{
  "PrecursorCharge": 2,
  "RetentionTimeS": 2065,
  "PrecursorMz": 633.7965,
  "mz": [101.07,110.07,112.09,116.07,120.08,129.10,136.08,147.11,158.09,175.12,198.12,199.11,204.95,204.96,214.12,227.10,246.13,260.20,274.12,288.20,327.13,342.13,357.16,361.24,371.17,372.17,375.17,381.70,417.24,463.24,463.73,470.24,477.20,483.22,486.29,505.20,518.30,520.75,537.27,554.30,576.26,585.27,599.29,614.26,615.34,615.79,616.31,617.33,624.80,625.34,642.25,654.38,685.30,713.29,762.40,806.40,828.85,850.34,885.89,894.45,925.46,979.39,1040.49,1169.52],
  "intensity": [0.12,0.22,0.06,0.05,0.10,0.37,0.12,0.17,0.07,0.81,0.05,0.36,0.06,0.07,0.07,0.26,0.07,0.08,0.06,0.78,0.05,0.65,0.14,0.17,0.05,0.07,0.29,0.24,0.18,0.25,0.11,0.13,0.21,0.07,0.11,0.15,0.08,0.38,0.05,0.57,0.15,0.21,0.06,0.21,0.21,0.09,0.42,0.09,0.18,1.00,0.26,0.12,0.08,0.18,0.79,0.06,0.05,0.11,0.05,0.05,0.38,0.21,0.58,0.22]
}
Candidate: PEDYHAHEIR (high)
Molecular formula: C55H79N17O18
Calculated monoisotopic mass: 1265.5789 Da
Share of listed intensity explained: 73%
Bond coverage: 9 of 9
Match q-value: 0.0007
Neutral mass: 1265.578 Da
Specificity: one end was not made by the enzyme
Order taken from the database: none
Interpreted peaks: 110.07 (imm H), 112.09 (imm R-NH3), 136.08 (imm Y), 158.09 (y_1-NH3), 175.12 (y_1), 199.11 (a_2), 227.10 (b_2), 288.20 (y_2), 342.13 (b_3), 381.70 (y_6(2+)), 417.24 (y_3), 463.24 (y_7(2+)), 477.20 (a_4), 505.20 (b_4), 520.75 (y_8(2+)), 537.27 (y_4-NH3), 554.30 (y_4), 576.26 (y_9-H2O(2+)), 585.27 (y_9(2+)), 614.26 (a_5), 624.80 (precursor-H2O(2+)), 625.34 (y_5), 642.25 (b_5), 685.30 (a_6), 713.29 (b_6), 762.40 (y_6), 850.34 (b_7), 925.46 (y_7), 979.39 (b_8), 1040.49 (y_8), 1169.52 (y_9)

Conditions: Proteins were proteolysed with trypsin. Spectra were recorded on Orbitrap Fusion using HCD fragmentation.